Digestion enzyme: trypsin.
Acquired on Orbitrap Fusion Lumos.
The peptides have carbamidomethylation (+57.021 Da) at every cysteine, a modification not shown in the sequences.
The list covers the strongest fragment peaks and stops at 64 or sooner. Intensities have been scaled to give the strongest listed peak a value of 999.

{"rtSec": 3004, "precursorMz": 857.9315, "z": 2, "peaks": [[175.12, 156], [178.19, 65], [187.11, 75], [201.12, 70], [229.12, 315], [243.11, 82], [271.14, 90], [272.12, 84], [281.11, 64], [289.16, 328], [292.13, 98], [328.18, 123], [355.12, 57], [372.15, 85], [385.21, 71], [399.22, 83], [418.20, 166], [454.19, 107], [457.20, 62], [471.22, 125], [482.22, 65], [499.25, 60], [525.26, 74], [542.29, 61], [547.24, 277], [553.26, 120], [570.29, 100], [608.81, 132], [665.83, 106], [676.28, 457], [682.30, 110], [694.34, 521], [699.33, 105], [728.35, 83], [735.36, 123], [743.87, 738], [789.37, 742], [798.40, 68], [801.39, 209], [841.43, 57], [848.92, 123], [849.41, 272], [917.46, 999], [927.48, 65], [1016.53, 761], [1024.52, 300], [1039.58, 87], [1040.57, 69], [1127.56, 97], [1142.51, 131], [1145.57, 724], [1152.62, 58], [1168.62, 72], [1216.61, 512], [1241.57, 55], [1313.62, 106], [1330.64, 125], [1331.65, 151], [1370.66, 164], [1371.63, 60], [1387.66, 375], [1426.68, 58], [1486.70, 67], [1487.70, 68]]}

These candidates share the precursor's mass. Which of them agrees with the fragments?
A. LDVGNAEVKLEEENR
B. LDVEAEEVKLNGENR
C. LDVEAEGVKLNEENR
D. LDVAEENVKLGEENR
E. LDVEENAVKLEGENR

Answer A: LDVGNAEVKLEEENR. Matched ions (b and y): 27 for A, 10 for B, 12 for C, 13 for D and 10 for E.

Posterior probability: 99%
Peak labels: y1+ (175.12), a2+ (201.12), b2+ (229.12), int GNA (243.11), int VGN (271.14), int DVG (272.12), y2+ (289.16), b3+ (328.18), int GNAE (372.15), b4+ (385.21), y3+ (418.20), b5-NH3+ (482.22), b5+ (499.25), a6+ (542.29), y4+ (547.24), b6-NH3+ (553.26), b6+ (570.29), y10++ (608.81), y11++ (665.83), y5+ (676.28), b7-NH3+ (682.30), y12++ (694.34), b7+ (699.33), y13-NH3++ (735.36), y13++ (743.87), y6+ (789.37), b8+ (798.40), y14++ (801.39), prec-H2O++ (848.92), prec-NH3++ (849.41), y7+ (917.46), y8+ (1016.53), b10+ (1039.58), y9-H2O+ (1127.56), y9+ (1145.57), b11+ (1168.62), y10+ (1216.61), y11-NH3+ (1313.62), y11+ (1330.64), y11+ isotope (1331.65), y12-NH3+ (1370.66), y12+ (1387.66), b13+ (1426.68)